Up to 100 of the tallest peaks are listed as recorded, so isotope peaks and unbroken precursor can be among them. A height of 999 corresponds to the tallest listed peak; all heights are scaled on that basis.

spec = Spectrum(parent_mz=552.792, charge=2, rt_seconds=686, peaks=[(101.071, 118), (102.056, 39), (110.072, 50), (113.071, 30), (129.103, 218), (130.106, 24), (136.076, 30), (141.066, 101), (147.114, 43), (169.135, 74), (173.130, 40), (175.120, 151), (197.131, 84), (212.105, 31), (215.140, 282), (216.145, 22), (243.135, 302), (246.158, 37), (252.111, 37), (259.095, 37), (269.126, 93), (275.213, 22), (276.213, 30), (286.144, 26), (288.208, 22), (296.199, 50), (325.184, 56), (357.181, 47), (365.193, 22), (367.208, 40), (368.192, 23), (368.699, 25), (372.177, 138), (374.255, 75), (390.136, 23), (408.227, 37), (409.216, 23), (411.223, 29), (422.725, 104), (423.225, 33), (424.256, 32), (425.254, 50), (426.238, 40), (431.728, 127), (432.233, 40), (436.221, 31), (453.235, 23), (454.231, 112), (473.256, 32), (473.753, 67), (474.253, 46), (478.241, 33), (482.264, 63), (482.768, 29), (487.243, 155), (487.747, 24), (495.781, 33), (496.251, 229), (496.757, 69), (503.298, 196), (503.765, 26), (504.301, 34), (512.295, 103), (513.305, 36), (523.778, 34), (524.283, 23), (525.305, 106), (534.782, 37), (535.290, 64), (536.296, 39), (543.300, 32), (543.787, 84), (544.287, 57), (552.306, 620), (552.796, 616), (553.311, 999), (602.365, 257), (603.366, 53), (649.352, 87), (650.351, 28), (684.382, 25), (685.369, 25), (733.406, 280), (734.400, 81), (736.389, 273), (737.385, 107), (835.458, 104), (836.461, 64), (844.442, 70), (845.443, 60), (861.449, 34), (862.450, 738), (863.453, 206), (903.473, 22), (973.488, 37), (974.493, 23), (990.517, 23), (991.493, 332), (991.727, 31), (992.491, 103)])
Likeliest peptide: IEEMVEKAR (very strong, 99%)
Matched intensity: 50%
Bonds covered: 8 of 8
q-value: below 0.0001
Peak annotations: 175.120 = y1, 246.158 = y2, 374.255 = y3, 503.298 = y4, 602.365 = y5, 733.406 = y6, 367.208 = y6(2+), 862.450 = y7, 431.728 = y7(2+), 991.493 = y8, 496.251 = y8(2+), 243.135 = b2, 372.177 = b3, 844.442 = y7-18, 422.725 = y7-18(2+), 973.488 = y8-18, 487.243 = y8-18(2+), 215.140 = a2, 543.787 = prec-18(2+), 552.796 = prec(2+), 259.095 = int. EE, 390.136 = int. EEM, 102.056 = immonium E, 216.145 = a2 13C, 423.225 = y7-18(2+) 13C, 432.233 = y7(2+) 13C, 487.747 = y8-18(2+) 13C, 496.757 = y8(2+) 13C, 504.301 = y4 13C, 544.287 = prec-18(2+) 13C, 603.366 = y5 13C, 845.443 = y7-18 13C, 863.453 = y7 13C, 974.493 = y8-18 13C, 992.491 = y8 13C

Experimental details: organism=Desulfofundulus sp. TPOSR. Experimental condition: strain: TPOSR (DSM 110707); genome: GCF_011393055.1; material: cells; treatment: lactate (20 mM) as electron donor; time: mid-exponential phase. Enzyme used for proteolysis: trypsin. Which instrument and fragmentation? Orbitrap Exploris 480 and HCD.